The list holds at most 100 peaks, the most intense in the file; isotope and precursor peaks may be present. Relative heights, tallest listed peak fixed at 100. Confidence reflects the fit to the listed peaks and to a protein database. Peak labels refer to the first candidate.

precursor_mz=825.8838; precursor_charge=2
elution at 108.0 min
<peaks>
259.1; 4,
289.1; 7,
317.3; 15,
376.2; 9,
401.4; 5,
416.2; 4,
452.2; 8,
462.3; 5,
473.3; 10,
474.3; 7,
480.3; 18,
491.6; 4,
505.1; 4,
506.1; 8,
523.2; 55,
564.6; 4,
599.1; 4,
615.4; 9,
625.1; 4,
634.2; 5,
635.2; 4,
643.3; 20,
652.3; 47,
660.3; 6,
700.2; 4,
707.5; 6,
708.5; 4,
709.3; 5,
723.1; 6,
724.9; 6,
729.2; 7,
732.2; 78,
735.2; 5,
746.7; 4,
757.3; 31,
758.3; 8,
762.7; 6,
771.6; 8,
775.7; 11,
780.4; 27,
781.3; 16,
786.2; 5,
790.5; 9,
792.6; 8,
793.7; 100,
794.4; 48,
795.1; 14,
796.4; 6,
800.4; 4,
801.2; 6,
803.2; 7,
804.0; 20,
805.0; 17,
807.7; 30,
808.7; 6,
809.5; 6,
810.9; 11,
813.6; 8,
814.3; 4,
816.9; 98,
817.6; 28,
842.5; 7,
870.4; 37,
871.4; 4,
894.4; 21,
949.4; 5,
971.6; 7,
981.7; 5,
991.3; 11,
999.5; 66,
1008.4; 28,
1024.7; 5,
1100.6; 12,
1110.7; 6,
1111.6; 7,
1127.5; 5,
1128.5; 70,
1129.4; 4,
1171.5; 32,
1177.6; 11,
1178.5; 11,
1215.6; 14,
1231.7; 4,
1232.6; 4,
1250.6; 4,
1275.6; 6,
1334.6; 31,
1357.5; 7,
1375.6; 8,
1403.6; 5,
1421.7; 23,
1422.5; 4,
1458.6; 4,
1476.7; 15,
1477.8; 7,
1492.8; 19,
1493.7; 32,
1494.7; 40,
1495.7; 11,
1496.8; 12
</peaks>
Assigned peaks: y4+ (523.2); y5+ +E (652.3); y6+ +E (781.3); y7+ +L (894.4); y8+ +N (1008.4); y9+ +Y (1171.5); y10+ +Y (1334.6); b1+ +(+229.16)-S (317.3); b2+ +Y (480.3); b3+ +Y (643.3); b4+ +N (757.3); b5+ +L (870.4); b6+ +E (999.5); b7+ +E (1128.5); b8+ +S (1215.6); b9+ +C(+57.02) (1375.6); b10+ +T (1476.7); y2-NH3+ (259.1); y5-H2O+ (634.2); b2-H2O+ (462.3); b7-NH3+ (1111.6); b9-H2O+ (1357.5); b10-H2O+ (1458.6); a1+ (289.1); a2+ (452.2); a3+ (615.4); a5+ (842.5); a7+ (1100.6); parent-H2O++ (816.9); b4+ isotope (758.3); b5+ isotope (871.4); b7+ isotope (1129.4); b10+ isotope (1477.8)
Call: (+229.16)-SYYNLEESC(+57.02)TR - 0.99
Modified residues: a TMT 6/10/11-plex tag on the N-terminus and carbamidomethylation on C9 | Calculated monoisotopic mass: 1649.7558 Da | Bond coverage: 10 of 10 | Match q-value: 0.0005 | Protein match: Complement C3 (C3, P01026) | Protein's organism: Rattus norvegicus | Residues the ladder does not order: none

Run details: The biological material was derived from Rattus norvegicus. Rats were fed a choline-deficient L-amino acid-defined (CDAA) diet with cholesterol to induce NASH or a choline-supplemented (CSAA) control diet, and liver and plasma were profiled by TMT proteomics at 12 weeks to find fibrosis-predictive plasma biomarkers. Healthy and diseased animals were distributed equally across TMT plexes, and the results were integrated with liver RNA-Seq and histology. Sample details: strain: Han Wistar (RjHan:WI); time: 12 weeks on diet; diet: CDAA and CSAA animals mixed in one TMT plex. Digested with trypsin. Note that the data were acquired on Orbitrap Fusion Lumos with CID fragmentation. The fragment scans are low resolution (about ±0.5 m/z).